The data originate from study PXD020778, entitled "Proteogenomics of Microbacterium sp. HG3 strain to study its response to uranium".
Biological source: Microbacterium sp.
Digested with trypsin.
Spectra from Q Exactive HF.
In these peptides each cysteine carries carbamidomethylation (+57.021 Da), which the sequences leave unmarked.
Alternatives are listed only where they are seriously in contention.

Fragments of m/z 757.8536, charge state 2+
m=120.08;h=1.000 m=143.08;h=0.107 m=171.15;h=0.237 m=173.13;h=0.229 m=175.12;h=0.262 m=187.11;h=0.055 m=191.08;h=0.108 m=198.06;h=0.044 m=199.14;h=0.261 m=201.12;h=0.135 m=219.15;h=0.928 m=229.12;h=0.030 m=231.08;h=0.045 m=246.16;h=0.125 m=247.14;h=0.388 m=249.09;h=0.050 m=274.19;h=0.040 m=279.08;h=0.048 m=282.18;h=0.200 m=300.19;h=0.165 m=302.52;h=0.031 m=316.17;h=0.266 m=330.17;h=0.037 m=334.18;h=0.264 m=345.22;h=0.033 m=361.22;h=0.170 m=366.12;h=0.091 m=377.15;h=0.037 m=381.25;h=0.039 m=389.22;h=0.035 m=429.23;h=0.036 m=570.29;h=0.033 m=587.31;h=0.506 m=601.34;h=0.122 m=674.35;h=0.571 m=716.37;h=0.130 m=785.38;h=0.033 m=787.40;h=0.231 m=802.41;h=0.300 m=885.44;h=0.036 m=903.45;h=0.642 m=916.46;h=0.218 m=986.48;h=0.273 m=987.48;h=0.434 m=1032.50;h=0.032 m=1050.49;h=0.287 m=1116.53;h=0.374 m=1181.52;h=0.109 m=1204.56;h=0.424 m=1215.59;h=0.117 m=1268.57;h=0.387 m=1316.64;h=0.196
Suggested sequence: FVSMM[+15.9949]TQSPESVR
Probability: 99%
PTMs: oxidation on M5 | Monoisotopic mass: 1513.6905 Da | Explained intensity: 64% | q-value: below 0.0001 | Stretches of unproven order: F1-V2, P9-E10
Annotated peaks: y1+ = 175.12 | y2+ = 274.19 | y3+ = 361.22 | y5+ = 587.31 | y6+ = 674.35 | y7+ = 802.41 | y8+ = 903.45 | y9+ = 1050.49 | y10+ = 1181.52 | y11+ = 1268.57 | b2+ = 247.14 | b3+ = 334.18 | y5-NH3+ = 570.29 | y7-NH3+ = 785.38 | y8-H2O+ = 885.44 | y11-CH4SO+ = 1204.56 | b3-H2O+ = 316.17 | a2+ = 219.15 | int(VS) = 187.11 | int(M[+15.9949]T-H2O) = 231.08 | int(M[+15.9949]T) = 249.09 | int(MM[+15.9949]) = 279.08 | int(SMM[+15.9949]) = 366.12 | int(M[+15.9949]TQ) = 377.15 | imm(F) = 120.08